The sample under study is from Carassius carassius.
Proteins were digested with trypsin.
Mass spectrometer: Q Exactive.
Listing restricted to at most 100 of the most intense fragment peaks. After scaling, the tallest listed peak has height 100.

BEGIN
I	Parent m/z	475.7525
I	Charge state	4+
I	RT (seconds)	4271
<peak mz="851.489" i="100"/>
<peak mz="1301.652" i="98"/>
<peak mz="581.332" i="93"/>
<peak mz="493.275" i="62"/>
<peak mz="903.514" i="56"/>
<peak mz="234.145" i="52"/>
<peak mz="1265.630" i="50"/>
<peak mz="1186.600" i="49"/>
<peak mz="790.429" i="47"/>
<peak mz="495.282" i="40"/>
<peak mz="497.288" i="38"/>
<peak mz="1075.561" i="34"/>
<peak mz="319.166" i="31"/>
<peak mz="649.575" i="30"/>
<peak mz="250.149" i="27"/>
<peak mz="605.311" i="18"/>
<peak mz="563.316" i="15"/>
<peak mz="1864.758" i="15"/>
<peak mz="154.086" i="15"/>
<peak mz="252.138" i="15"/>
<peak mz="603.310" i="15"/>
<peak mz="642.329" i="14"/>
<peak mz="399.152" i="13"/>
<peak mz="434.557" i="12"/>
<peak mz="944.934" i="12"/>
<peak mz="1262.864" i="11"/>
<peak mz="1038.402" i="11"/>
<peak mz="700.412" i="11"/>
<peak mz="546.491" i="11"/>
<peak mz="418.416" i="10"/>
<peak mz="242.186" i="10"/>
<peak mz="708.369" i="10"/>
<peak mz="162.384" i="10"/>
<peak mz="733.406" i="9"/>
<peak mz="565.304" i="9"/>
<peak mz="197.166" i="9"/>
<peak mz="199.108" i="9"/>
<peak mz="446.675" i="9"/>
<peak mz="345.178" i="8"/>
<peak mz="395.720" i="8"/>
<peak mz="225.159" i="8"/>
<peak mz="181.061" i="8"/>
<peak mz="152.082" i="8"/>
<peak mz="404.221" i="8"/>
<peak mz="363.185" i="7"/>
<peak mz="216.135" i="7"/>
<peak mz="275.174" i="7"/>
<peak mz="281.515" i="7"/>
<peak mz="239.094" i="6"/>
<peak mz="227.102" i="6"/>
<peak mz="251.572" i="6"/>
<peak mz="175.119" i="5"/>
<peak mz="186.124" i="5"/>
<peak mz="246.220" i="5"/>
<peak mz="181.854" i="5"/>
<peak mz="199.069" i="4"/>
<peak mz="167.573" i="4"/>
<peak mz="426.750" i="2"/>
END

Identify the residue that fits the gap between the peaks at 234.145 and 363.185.
Between the peaks lies a gap of 129.040, matching glutamate (E), for which the residue mass is 129.043.

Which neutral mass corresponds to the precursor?
1898.981 Da, from (m/z − 1.00728) × 4.

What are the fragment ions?
234.145 is y2 +SK | 363.185 is y3 +E | 605.311 is y5 +EI | 733.406 is y6 +K | 790.429 is y7 +G | 395.720 is y7 2+ | 903.514 is y8 +L | 1075.561 is y10 +GD | 1301.652 is y12 +PE | 434.557 is y12 3+ | 216.135 is y2-H2O | 345.178 is y3-H2O | 1186.600 is y11-H2O | 642.329 is y12-H2O 2+ | 581.332 is b5-H2O | 404.221 is b7-H2O 2+ | 186.124 is int(GK) | 199.108 is int(PE-CO) | 227.102 is int(PE) | 242.186 is int(LK) | 399.152 is int(PEGD)

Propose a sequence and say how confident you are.
EDLKLPEGDLGKEIESK
Match confidence: near certain

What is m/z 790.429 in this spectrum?
You are looking at y7 at m/z 790.429, which corresponds to the last 7 residues (GKEIESK), charge 1+.

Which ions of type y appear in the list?
y2, y3, y5, y6, y7, y8, y10 and y12.

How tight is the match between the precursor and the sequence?
Calc. m/z 475.7532, error -1.5 ppm.

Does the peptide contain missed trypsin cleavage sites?
Missed cleavage count: 2; located after K4 and K12.